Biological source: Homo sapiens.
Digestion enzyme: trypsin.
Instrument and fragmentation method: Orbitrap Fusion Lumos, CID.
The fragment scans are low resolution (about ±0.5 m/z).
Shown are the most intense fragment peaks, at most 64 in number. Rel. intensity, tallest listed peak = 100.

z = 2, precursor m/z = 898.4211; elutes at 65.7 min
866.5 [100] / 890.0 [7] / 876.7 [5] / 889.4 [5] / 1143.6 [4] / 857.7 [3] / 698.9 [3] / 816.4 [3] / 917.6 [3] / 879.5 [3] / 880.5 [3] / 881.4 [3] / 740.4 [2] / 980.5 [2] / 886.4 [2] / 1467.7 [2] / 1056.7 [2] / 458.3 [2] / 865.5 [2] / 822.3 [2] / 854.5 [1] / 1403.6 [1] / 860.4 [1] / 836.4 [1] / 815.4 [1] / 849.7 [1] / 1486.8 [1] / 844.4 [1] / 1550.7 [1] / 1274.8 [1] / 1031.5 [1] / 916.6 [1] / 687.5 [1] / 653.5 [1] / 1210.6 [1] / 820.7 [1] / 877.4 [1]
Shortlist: {"[TMT6plex]-VEQTETPEMM[Oxidation]EAR": "80%", "[TMT6plex]-VEQTETPEM[Oxidation]MEAR": "20%"}
These differ only in where the modification sits.
From protein: DNA mismatch repair protein Msh6 (MSH6, P52701)
Location: 483-495
Species: Homo sapiens
Identified fragments (best match):
866.5 [100] = ? / 890.0 [7] = ? / 876.7 [5] = ? / 889.4 [5] = ? / 1143.6 [4] = b8 / 857.7 [3] = ? / 698.9 [3] = ? / 816.4 [3] = b5 / 917.6 [3] = b6 / 879.5 [3] = y7 / 880.5 [3] = ? / 881.4 [3] = ? / 740.4 [2] = ? / 980.5 [2] = ? / 886.4 [2] = ? / 1467.7 [2] = ? / 1056.7 [2] = ? / 458.3 [2] = ? / 865.5 [2] = ? / 822.3 [2] = ? / 854.5 [1] = ? / 1403.6 [1] = ? / 860.4 [1] = ? / 836.4 [1] = ? / 815.4 [1] = ? / 849.7 [1] = ? / 1486.8 [1] = ? / 844.4 [1] = ? / 1550.7 [1] = ? / 1274.8 [1] = ? / 1031.5 [1] = ? / 916.6 [1] = ? / 687.5 [1] = ? / 653.5 [1] = ? / 1210.6 [1] = ? / 820.7 [1] = ? / 877.4 [1] = ?